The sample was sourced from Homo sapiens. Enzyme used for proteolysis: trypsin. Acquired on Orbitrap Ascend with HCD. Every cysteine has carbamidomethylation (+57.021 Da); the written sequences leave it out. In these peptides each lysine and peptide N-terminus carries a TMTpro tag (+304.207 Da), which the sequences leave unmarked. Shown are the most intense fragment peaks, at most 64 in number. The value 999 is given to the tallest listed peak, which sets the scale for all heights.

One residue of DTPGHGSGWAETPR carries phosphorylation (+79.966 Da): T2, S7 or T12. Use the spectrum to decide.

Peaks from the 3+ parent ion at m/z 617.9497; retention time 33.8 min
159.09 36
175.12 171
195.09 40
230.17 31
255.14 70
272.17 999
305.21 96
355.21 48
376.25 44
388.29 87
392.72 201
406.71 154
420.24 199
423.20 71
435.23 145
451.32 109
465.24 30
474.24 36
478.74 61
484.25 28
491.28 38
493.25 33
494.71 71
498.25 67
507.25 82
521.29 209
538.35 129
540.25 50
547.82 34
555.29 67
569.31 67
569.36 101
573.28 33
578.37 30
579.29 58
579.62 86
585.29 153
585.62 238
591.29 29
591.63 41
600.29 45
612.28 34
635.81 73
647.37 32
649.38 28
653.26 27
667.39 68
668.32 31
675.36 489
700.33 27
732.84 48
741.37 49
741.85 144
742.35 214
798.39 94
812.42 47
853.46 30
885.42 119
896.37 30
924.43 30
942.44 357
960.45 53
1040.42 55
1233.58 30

The evidence from b7++ at 478.74, b8++ at 507.25 and b10++ at 635.81 fits T12 and not S7. The observation of b5++ at 406.71, b2 at 521.29 and b4 at 675.36 is consistent with T12 and inconsistent with T2. DTPGHGSGWAET(+79.97)PR, with T12 as the site.

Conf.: very strong
Peak annotations:
* 159.09 = immonium W
* 175.12 = y1
* 195.09 = int(GH)
* 255.14 = y2-NH3
* 272.17 = y2
* 305.21 = cleaved tag
* 355.21 = y3-H3PO4
* 406.71 = b5++
* 420.24 = b1
* 435.23 = b6++
* 478.74 = b7++
* 484.25 = y4-H3PO4
* 498.25 = b8-H2O++
* 507.25 = b8++
* 521.29 = b2
* 540.25 = y10-H3PO4++
* 555.29 = y5-H3PO4
* 585.29 = p-H3PO4+++
* 585.62 = p-H3PO4+++ isotope
* 591.29 = b9-H2O++
* 600.29 = b9++
* 612.28 = p-NH3+++
* 635.81 = b10++
* 647.37 = a4
* 653.26 = y5
* 675.36 = b4
* 700.33 = b11++
* 741.37 = y6-H3PO4
* 741.85 = b12-H3PO4++
* 742.35 = b12-H3PO4++ isotope
* 798.39 = y7-H3PO4
* 812.42 = b5
* 885.42 = y8-H3PO4
* 896.37 = y7
* 942.44 = y9-H3PO4
* 1040.42 = y9
* 1233.58 = y12-H3PO4